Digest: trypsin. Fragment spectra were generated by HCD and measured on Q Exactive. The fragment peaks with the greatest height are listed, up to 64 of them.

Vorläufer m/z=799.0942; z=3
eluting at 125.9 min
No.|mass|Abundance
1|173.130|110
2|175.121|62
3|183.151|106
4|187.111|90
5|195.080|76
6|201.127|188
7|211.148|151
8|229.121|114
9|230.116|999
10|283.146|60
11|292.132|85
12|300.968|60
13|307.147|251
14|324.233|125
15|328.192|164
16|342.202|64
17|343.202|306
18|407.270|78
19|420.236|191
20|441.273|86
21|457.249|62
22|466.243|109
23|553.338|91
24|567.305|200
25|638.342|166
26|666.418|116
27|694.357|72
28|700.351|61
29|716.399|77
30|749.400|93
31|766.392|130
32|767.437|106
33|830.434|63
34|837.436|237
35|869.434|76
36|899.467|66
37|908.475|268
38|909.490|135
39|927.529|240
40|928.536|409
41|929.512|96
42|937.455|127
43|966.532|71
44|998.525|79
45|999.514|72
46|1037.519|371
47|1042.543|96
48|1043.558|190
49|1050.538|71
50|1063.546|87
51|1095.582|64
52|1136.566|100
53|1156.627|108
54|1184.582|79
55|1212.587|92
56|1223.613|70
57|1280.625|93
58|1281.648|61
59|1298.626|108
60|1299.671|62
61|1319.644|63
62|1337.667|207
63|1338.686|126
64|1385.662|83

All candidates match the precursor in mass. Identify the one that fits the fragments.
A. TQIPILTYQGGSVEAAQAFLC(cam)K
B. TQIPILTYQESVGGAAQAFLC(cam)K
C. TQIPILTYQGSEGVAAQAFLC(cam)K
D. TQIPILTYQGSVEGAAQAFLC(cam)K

A fits best.

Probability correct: 99%
Labelled peaks: y2 at 307.15 | y3 at 420.24 | y4 at 567.31 | y5 at 638.34 | y6 at 766.39 | y7 at 837.44 | y8 at 908.48 | y9 at 1037.52 | y10 at 1136.57 | y11 at 1223.61 | y12 at 1280.63 | y13 at 1337.67 | b2 at 230.12 | b3 at 343.20 | b5 at 553.34 | b6 at 666.42 | y13-H2O at 1319.64 | internal IP-CO at 183.15 | internal SV at 187.11 | internal VE-CO at 201.13 | internal IP at 211.15 | internal VE at 229.12 | internal YQ at 292.13 | internal IPI at 324.23